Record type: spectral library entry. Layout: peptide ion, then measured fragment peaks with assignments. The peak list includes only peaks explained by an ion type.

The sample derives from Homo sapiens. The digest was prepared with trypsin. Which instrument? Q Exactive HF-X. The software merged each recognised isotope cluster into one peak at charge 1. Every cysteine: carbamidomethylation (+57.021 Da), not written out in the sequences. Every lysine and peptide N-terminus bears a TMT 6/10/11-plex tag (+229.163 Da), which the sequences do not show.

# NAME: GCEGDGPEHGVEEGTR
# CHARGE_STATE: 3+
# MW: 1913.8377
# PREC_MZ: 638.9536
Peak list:
102.06   5 <imm(E)>, 110.07   99 <imm(H)>, 112.09   4 <imm(R-NH3)>, 133.04   3 <imm(C(cam))>, 155.08   5 <internal GP>,
157.10   4 <internal GV>, 158.09   8 <y1-NH3>, 173.06   4 <internal GD>, 175.12   20 <y1>, 195.09   11 <internal HG>,
199.11   3 <internal PE-CO>, 227.10   2 <internal PE>, 230.17   12 <intact tag>, 259.14   3 <y2-NH3>, 267.11   5 <internal EH>,
287.19   5 <b1>, 294.16   3 <internal HGV>, 316.16   4 <y3-NH3>, 333.19   22 <y3>, 419.23   4 <a2>,
423.20   2 <internal EHGV>, 442.72   19 <y8++>, 447.22   17 <b2>, 462.23   15 <y4>, 548.27   7 <a3>,
573.27   3 <y5-H2O>, 576.27   16 <b3>, 591.28   20 <y5>, 633.29   13 <b4>, 690.34   20 <y6>,
729.35   2 <y7-H2O>, 747.36   100 <y7>, 748.32   72 <b5>, 777.34   2 <a6>, 787.33   2 <b6-H2O>,
805.34   55 <b6>, 884.42   31 <y8>, 995.46   4 <y9-H2O>, 1013.42   3 <b8-H2O>, 1013.47   6 <y9>,
1031.43   33 <b8>, 1167.54   13 <y11>, 1225.51   17 <b10>
Conf.: 99%

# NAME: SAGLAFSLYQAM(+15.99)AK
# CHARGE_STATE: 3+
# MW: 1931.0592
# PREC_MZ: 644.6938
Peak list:
101.07   10 <imm(Q)>, 120.08   67 <imm(F)>, 136.08   91 <imm(Y)>, 172.11   3 <internal QA-CO>, 173.13   5 <internal SL-CO>,
200.10   4 <internal QA>, 201.12   3 <internal SL>, 217.10   18 <internal FS-H2O>, 219.08   3 <internal AM(+15.99)>, 230.17   59 <intact tag>,
235.11   4 <internal FS>, 292.13   15 <internal YQ>, 317.20   7 <b1>, 363.17   3 <internal YQA>, 376.28   52 <y1>,
388.24   7 <b2>, 445.26   21 <b3>, 447.31   57 <y2>, 530.35   59 <a4>, 558.35   66 <b4>,
594.35   20 <y3>, 601.39   62 <a5>, 629.38   100 <b5>, 665.39   18 <y4>, 729.45   16 <y5-CH4SO>,
748.46   7 <a6>, 776.45   35 <b6>, 793.45   6 <y5>, 835.49   7 <a7>, 845.47   65 <b7-H2O>,
863.49   56 <b7>, 892.51   9 <y6-CH4SO>, 948.57   5 <a8>, 958.56   14 <b8-H2O>, 976.57   15 <b8>,
1139.63   4 <b9>
Conf.: 99%

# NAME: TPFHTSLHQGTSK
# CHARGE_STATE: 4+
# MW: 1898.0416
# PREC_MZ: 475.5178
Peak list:
101.07   20 <imm(Q)>, 110.07   100 <imm(H)>, 120.08   6 <imm(F)>, 230.17   62 <intact tag>, 331.22   13 <b1>,
376.28   72 <y1>, 463.31   9 <y2>, 547.35   6 <a3>, 564.36   4 <y3>, 575.34   14 <b3>,
621.38   9 <y4>, 712.40   4 <b4>, 813.45   4 <b5>, 882.47   11 <b6-H2O>, 900.48   4 <b6>,
995.55   3 <b7-H2O>
Conf.: 99%

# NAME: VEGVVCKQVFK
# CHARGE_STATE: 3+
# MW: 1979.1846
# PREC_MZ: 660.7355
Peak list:
120.08   3 <imm(F)>, 230.17   100 <intact tag>, 301.24   17 <a1>, 329.24   16 <b1>, 376.28   23 <y1>,
430.29   3 <a2>, 458.28   15 <b2>, 515.30   10 <b3>, 523.35   20 <y2>, 586.38   8 <a4>,
614.37   15 <b4>, 622.41   10 <y3>, 713.44   12 <b5>, 750.47   7 <y4>, 873.47   3 <b6>,
1107.73   5 <y5>, 1202.74   4 <a7>, 1212.72   5 <b7-H2O>, 1230.73   6 <b7>, 1267.76   10 <y6>,
1330.79   9 <a8>, 1358.79   17 <b8>, 1465.90   3 <y8>
Conf.: 99%